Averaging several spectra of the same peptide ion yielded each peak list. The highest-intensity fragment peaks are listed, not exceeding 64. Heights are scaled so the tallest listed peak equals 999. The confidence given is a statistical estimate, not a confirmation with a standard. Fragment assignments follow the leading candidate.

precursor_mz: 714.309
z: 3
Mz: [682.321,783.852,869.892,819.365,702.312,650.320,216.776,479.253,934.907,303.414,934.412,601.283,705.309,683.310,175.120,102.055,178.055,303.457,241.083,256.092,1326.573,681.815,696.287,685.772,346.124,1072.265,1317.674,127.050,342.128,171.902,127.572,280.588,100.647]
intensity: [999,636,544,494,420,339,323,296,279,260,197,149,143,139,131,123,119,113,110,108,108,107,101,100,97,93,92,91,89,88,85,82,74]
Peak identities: 175.120 is y1 +R | 479.253 is y7^2 | 601.283 is y9^2 +ED | 702.312 is y11^2 +SD | 783.852 is y12^2 +Y | 819.365 is y13^2 +A | 869.892 is y14^2 +T | 934.412 is y15^2 +E | 127.050 is b2-H2O | 256.092 is b3-H2O | 346.124 is int(SEE) | 102.055 is imm(E) | 934.907 is y15^2 iso1
Proposed peptide: GSEETAYSDEDQQQNRQR
Reliability: fairly confident, 90%
Calculated mass: 2139.9053 Da; Matched intensity: 50%; Cleavages seen: 8 of 17; Residues whose order the peaks leave open: G1-E3, S8-D9, E10-D11, Q12-Q17

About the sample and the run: The origin of the sample is Escherichia coli. Fragmentation by HCD.